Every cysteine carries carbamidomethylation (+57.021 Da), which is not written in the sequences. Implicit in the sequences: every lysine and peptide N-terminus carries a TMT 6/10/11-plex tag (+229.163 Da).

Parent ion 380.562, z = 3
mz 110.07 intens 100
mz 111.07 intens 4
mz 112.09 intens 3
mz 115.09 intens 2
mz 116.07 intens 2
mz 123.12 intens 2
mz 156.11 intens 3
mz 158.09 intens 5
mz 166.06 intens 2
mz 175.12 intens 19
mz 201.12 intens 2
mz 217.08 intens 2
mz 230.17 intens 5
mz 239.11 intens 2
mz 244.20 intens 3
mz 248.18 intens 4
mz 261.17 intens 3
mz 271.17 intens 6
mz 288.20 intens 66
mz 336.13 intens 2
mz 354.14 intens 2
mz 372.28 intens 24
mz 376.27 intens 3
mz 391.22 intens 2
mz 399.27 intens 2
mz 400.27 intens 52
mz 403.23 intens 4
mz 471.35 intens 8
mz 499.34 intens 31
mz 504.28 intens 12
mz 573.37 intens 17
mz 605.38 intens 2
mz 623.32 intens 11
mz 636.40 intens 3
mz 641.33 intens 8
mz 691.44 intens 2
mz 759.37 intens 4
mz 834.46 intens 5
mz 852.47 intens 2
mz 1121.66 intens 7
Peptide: GIVHTDLR (near certain, 99%)
Monoisotopic mass: 1138.6661 Da
Share of listed intensity explained: 86%
Precursor neutral mass: 1138.664 Da
Fragment assignments:
mz 110.07 intens 100 "imm. H"
mz 111.07 intens 4 "imm. H+i"
mz 112.09 intens 3 "imm. R-NH3"
mz 115.09 intens 2 "n/a"
mz 116.07 intens 2 "n/a"
mz 123.12 intens 2 "n/a"
mz 156.11 intens 3 "n/a"
mz 158.09 intens 5 "y1-NH3"
mz 166.06 intens 2 "n/a"
mz 175.12 intens 19 "y1"
mz 201.12 intens 2 "n/a"
mz 217.08 intens 2 "internal TD"
mz 230.17 intens 5 "tag ion"
mz 239.11 intens 2 "internal HT"
mz 244.20 intens 3 "n/a"
mz 248.18 intens 4 "n/a"
mz 261.17 intens 3 "n/a"
mz 271.17 intens 6 "y2-NH3"
mz 288.20 intens 66 "y2"
mz 336.13 intens 2 "internal HTD-H2O"
mz 354.14 intens 2 "internal HTD"
mz 372.28 intens 24 "a2"
mz 376.27 intens 3 "n/a"
mz 391.22 intens 2 "n/a"
mz 399.27 intens 2 "n/a"
mz 400.27 intens 52 "b2"
mz 403.23 intens 4 "y3"
mz 471.35 intens 8 "a3"
mz 499.34 intens 31 "b3"
mz 504.28 intens 12 "y4"
mz 573.37 intens 17 "n/a"
mz 605.38 intens 2 "n/a"
mz 623.32 intens 11 "y5-H2O"
mz 636.40 intens 3 "b4"
mz 641.33 intens 8 "y5"
mz 691.44 intens 2 "n/a"
mz 759.37 intens 4 "n/a"
mz 834.46 intens 5 "b6-H2O"
mz 852.47 intens 2 "b6"
mz 1121.66 intens 7 "n/a"

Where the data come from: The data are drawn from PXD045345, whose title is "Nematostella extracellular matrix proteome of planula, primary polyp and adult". The sample was taken from Nematostella vectensis. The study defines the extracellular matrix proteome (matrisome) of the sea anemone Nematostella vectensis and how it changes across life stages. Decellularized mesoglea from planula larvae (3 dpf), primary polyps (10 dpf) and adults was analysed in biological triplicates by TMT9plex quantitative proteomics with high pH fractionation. Sample conditions: material: decellularized mesoglea (extracellular matrix). The sample was digested using trypsin. For these measurements the instrument was Q Exactive.